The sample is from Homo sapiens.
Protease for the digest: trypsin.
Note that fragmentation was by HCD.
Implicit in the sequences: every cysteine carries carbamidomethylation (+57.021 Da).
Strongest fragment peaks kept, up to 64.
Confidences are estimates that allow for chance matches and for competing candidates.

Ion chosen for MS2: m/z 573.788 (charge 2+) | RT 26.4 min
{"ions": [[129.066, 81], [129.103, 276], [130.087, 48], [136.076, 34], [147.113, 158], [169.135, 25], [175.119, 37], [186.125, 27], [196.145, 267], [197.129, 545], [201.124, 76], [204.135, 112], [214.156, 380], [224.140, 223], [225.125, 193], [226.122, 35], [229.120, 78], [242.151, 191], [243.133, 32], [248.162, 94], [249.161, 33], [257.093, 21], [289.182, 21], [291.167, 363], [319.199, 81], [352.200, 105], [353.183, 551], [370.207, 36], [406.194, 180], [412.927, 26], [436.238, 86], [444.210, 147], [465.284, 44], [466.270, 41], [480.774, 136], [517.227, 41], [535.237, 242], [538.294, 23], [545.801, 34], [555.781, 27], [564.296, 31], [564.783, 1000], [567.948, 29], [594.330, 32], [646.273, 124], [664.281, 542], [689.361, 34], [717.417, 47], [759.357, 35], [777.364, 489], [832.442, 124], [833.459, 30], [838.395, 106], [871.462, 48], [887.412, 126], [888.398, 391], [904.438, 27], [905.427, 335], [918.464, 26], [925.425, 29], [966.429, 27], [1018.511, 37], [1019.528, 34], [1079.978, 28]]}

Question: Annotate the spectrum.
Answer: y1 at 147.11 | y2 at 204.14 | y3 at 291.17 | y4 at 406.19 | y5 at 535.24 | y6 at 664.28 | y7 at 777.36 | y8 at 905.43 | y9 at 1018.51 | b2 at 242.15 | b3 at 370.21 | y1-H2O at 129.10 | y1-NH3 at 130.09 | y2-H2O at 186.13 | y5-H2O at 517.23 | y6-H2O at 646.27 | y7-H2O at 759.36 | y8-H2O at 887.41 | y8-NH3 at 888.40 | y8-H2O++ at 444.21 | b2-H2O at 224.14 | b2-NH3 at 225.13 | b3-H2O at 352.20 | b3-NH3 at 353.18 | b4-H2O at 465.28 | b4-NH3 at 466.27 | b5-H2O at 594.33 | b7-H2O at 838.40 | b8-H2O at 925.43 | a2 at 214.16 | prec-H2O++ at 564.78 | internal LE at 243.13

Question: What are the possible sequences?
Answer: {"QIQLEQ(deam)DSGK": "very strong, 99%"}

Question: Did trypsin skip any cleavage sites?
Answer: Missed cleavages: none.

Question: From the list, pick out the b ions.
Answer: b2 and b3.